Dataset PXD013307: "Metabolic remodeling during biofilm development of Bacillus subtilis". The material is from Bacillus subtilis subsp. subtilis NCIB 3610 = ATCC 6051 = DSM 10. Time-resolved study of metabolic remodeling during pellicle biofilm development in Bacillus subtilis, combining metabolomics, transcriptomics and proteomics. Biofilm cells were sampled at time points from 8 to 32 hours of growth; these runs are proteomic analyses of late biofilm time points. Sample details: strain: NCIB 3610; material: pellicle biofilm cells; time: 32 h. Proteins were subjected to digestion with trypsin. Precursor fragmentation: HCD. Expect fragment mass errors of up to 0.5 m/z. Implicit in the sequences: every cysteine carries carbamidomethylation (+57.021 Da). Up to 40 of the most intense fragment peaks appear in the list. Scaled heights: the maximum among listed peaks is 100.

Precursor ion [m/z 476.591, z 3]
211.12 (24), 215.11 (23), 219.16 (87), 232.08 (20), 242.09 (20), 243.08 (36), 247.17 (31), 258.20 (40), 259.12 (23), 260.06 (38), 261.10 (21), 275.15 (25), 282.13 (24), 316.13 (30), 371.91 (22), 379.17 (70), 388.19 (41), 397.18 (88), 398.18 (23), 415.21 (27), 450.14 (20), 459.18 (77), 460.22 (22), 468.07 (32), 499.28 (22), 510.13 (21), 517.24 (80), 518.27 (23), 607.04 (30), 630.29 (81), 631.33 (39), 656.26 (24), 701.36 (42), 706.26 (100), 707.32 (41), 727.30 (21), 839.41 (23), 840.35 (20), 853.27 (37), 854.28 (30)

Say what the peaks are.
232.08 [a2+]; 242.09 [b2-H2O+]; 260.06 [b2+]; 275.15 [y2+]; 388.19 [y3+]; 499.28 [y4-H2O+]; 517.24 [y4+]; 518.27 [y4+ iso1]; 630.29 [y5+]; 631.33 [y5+ iso1]; 656.26 [b6+]; 701.36 [y6+]; 727.30 [b7+]

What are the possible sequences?
MQPLADAAIELQK (confidence 99%)

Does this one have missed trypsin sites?
Zero.

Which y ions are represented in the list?
y2, y3, y4, y5 and y6.

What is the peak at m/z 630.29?
Ion y5+ is the peak at m/z 630.29: the last 5 residues (IELQK), charge 1+.